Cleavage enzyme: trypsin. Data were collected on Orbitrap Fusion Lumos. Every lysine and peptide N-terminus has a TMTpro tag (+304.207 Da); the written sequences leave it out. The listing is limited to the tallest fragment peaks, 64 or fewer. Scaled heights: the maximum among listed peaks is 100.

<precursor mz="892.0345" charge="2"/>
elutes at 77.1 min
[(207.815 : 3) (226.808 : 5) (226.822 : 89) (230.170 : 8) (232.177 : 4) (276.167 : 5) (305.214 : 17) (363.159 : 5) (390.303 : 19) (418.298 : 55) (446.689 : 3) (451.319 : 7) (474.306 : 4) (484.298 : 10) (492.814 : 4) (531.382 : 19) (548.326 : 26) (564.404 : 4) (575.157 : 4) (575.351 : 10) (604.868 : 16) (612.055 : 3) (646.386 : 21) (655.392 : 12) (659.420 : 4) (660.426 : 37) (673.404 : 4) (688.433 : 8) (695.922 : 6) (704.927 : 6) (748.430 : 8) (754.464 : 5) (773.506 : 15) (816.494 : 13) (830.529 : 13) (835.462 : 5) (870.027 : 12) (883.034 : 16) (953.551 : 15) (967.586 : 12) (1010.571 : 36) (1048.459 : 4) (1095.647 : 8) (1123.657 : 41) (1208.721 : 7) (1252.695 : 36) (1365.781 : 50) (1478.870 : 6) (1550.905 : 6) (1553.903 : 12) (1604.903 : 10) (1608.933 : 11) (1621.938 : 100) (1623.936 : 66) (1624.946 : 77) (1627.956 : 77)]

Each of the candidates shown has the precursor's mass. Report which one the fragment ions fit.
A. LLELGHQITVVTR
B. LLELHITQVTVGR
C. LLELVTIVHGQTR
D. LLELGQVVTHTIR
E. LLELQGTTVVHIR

Answer: A

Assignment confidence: high, 90%
Fragment annotation: 276.167 y2 | 305.214 cleaved tag | 390.303 a1 | 418.298 b1 | 474.306 y4 | 484.298 b6^2 | 531.382 b2 | 548.326 b7^2 | 575.351 y5 | 604.868 b8^2 | 646.386 b9-18^2 | 655.392 b9^2 | 660.426 b3 | 688.433 y6 | 695.922 b10-18^2 | 704.927 b10^2 | 754.464 b11^2 | 773.506 b4 | 816.494 y7 | 830.529 b5 | 883.034 parent-18^2 | 953.551 y8 | 967.586 b6 | 1010.571 y9 | 1095.647 b7 | 1123.657 y10 | 1208.721 b8 | 1252.695 y11 | 1365.781 y12